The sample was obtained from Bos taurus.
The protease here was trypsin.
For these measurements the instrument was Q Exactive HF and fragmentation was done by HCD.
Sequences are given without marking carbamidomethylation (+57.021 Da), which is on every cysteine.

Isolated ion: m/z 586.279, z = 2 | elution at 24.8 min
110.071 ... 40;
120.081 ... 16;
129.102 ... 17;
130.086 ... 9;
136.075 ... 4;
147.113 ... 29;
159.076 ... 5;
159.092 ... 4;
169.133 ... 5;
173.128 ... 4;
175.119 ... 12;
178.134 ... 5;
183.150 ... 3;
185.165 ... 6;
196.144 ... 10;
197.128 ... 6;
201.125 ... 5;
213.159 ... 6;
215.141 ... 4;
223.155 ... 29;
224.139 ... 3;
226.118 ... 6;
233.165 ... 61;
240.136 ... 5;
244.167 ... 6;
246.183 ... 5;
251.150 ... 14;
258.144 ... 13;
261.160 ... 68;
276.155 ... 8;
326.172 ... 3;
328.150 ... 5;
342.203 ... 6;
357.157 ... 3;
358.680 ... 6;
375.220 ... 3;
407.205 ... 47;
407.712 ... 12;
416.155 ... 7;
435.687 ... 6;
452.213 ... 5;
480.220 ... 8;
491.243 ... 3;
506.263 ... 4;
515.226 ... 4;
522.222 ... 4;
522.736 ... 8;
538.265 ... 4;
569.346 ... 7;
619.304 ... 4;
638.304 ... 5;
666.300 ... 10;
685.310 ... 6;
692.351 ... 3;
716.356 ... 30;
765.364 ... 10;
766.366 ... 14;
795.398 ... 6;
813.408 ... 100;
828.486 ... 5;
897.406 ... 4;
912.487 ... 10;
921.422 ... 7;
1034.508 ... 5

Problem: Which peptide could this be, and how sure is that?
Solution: HINDWVMEK, very high, 99%

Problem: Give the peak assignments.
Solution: 110.071 immonium H, 147.113 y1, 223.155 a2, 129.102 y1-H2O, 251.150 b2, 258.144 y2-H2O, 765.364 b6, 666.300 b5, 130.086 y1-NH3, 276.155 y2, 480.220 b4, 416.155 int NDW, 921.422 y7, 1034.508 y8, 452.213 y7-H2O²⁺, 638.304 a5, 159.092 immonium W, 515.226 int NDWV, 506.263 y4, 692.351 y5